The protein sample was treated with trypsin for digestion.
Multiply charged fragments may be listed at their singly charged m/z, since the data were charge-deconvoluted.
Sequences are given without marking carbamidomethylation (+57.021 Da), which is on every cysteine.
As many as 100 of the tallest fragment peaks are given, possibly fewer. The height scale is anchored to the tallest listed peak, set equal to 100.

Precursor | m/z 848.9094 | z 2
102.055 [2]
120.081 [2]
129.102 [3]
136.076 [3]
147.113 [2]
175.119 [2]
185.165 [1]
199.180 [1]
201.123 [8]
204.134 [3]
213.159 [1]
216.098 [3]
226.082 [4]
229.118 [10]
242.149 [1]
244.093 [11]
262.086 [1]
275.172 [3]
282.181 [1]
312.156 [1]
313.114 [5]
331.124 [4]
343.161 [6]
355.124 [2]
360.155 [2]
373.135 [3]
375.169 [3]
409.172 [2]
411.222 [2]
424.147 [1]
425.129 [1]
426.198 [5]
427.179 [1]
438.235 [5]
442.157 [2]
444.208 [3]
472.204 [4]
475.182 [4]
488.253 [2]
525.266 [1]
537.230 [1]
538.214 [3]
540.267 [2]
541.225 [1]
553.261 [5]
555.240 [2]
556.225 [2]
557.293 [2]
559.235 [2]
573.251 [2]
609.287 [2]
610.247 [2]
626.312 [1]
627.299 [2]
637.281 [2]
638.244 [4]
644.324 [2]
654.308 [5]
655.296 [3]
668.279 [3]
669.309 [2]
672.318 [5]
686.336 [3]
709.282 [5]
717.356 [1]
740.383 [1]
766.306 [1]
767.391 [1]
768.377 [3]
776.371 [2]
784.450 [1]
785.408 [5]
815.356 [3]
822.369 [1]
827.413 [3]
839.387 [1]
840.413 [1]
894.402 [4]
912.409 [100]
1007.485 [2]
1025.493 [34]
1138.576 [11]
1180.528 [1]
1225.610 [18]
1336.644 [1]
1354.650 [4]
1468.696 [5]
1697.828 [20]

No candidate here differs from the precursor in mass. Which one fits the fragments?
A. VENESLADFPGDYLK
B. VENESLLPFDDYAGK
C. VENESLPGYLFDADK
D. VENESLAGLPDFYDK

B, i.e. VENESLLPFDDYAGK. Number of matched b and y ions: 11 for A, 18 for B, 11 for C and 11 for D.

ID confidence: 99%
Ion assignments: 147.113: y1; 204.134: y2; 275.172: y3; 438.235: y4; 553.261: y5; 815.356: y7; 912.409: y8; 1025.493: y9; 1138.576: y10; 1225.610: y11; 1354.650: y12; 1468.696: y13; 229.118: b2; 343.161: b3; 472.204: b4; 559.235: b5; 672.318: b6; 785.408: b7; 129.102: y1-H2O; 894.402: y8-H2O; 1007.485: y9-H2O; 1336.644: y12-H2O; 541.225: b5-H2O; 654.308: b6-H2O; 655.296: b6-NH3; 767.391: b7-H2O; 768.377: b7-NH3; 201.123: a2; 444.208: a4; 644.324: a6; 216.098: EN-CO internal; 226.082: EN-H2O internal; 244.093: EN internal; 313.114: NES-H2O internal; 331.124: NES internal; 355.124: ENE-H2O internal; 360.155: PFD internal; 373.135: ENE internal; 475.182: PFDD internal; 638.244: PFDDY internal; 709.282: PFDDYA internal; 102.055: immonium E; 120.081: immonium F; 136.076: immonium Y